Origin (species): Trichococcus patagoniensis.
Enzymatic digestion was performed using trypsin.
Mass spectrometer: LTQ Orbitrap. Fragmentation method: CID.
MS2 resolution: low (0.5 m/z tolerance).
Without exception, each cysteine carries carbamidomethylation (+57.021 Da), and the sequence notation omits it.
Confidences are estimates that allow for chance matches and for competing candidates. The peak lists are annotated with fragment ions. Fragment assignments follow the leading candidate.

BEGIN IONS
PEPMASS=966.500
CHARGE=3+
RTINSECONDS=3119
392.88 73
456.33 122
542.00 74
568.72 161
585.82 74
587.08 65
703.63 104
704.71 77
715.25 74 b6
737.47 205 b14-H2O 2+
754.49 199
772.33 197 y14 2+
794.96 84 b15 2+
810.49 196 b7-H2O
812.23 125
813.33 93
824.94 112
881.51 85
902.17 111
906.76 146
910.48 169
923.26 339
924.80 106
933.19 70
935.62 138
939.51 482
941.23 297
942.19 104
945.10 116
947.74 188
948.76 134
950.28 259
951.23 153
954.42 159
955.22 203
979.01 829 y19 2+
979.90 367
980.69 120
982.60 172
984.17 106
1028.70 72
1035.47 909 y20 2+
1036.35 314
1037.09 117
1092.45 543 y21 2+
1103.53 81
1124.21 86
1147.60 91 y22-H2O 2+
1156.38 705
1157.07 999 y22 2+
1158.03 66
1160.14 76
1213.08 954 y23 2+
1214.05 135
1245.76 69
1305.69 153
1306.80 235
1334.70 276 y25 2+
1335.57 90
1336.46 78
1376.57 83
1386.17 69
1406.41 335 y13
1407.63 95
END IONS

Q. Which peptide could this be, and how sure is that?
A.
1) QTGWIEILGSGIVHPNVLEM[+15.9949]SGIDSTK [almost certain, 99%]